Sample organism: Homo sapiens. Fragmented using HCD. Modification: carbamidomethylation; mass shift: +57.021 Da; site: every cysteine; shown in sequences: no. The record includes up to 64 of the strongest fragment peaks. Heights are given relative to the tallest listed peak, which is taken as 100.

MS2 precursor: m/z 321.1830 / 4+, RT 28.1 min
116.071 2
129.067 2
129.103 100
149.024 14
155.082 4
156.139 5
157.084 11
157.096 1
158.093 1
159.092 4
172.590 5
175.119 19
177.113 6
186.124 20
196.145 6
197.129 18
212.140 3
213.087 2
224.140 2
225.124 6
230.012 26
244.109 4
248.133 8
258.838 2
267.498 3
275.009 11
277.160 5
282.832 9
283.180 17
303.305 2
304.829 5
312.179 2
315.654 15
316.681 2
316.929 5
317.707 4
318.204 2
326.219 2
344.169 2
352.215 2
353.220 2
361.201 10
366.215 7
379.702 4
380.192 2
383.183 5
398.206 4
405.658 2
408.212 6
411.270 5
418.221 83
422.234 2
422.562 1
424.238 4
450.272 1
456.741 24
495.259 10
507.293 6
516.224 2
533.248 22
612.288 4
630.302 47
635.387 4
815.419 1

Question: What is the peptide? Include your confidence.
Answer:
1. QLKPGKPN[Deamidated]GWR (prob. 0.99)

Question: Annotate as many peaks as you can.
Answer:
- internal-PG, 155.08
- y_1-NH3, 158.09
- immonium W, 159.09
- y_2-NH3(2+), 172.59
- y_1, 175.12
- b_3-NH3(2+), 177.11
- internal-GK, 186.12
- internal-PN[Deamidated], 213.09
- b_2-H2O, 224.14
- b_2-NH3, 225.12
- internal-GW, 244.11
- internal-KPG, 283.18
- y_8(3+), 304.83
- y_5(2+), 315.65
- precursor-H2O(4+), 316.68
- precursor-NH3(4+), 316.93
- b_6-H2O(2+), 317.71
- y_2-NH3, 344.17
- b_3-NH3, 353.22
- y_2, 361.20
- y_6(2+), 379.70
- internal-GKPN[Deamidated], 398.21
- y_7(2+), 408.21
- internal-KPGK, 411.27
- y_3, 418.22
- b_8-NH3(2+), 424.24
- b_4-NH3, 450.27
- y_8(2+), 456.74
- internal-PGKPN[Deamidated], 495.26
- b_5-NH3, 507.29
- y_4-NH3, 516.22
- y_4, 533.25
- y_5, 630.30
- b_6-NH3, 635.39
- y_7, 815.42